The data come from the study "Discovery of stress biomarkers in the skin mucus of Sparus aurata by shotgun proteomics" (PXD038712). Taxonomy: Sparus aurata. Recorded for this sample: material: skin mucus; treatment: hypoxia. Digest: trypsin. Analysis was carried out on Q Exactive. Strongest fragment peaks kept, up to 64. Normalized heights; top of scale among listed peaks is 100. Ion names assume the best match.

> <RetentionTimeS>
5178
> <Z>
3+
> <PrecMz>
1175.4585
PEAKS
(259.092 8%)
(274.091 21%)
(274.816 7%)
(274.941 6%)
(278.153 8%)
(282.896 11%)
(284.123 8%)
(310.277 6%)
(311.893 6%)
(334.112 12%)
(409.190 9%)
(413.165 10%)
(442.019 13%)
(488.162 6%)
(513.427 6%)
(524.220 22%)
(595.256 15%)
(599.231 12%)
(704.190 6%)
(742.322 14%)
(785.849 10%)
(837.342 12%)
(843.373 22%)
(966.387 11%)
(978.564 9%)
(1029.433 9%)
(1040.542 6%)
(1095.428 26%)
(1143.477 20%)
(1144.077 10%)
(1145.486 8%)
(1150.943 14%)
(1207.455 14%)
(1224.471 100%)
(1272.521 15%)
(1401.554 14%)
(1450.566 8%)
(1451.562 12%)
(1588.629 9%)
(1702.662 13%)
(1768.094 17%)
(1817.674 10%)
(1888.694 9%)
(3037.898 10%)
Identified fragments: y2 +MK = 278.153 | y3 +M = 409.190 | y4 +D = 524.220 | y5 +A = 595.256 | y6 +F = 742.322 | y7 +T = 843.373 | y9 +GE = 1029.433 | y10 +N = 1143.477 | y11 +E = 1272.521 | y12 +E = 1401.554 | y15 +DGE = 1702.662 | y16 +D = 1817.674 | y17 +A = 1888.694 | y21 2+ = 1150.943 | b7 = 837.342 | b8 +E = 966.387 | b9 +E = 1095.428 | b10 +E = 1224.471 | b12 +PE = 1450.566 | b10-NH3 = 1207.455 | EE internal = 259.092 | PEG internal = 284.123 | EPEG internal = 413.165 | PEGEAD internal = 599.231 | b12 13C = 1451.562
Top hit: VENNHQDEEEPEGEADDGEEENGETFADMMK
Probability correct: 0.99
Modified residues: none | Molecular formula: C140H206N38O65S2 | Bond coverage: 18 of 30 | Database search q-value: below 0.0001 | Protein match: Pseudouridylate synthase 7 homolog (PUS7, A0A671YT09) | Protein's organism: Sparus aurata | Observed mass: 3523.354 Da | Residues whose order the peaks leave open: V1-D7, P11-E12, G13-E14, D17-E19, G23-E24, M30-K31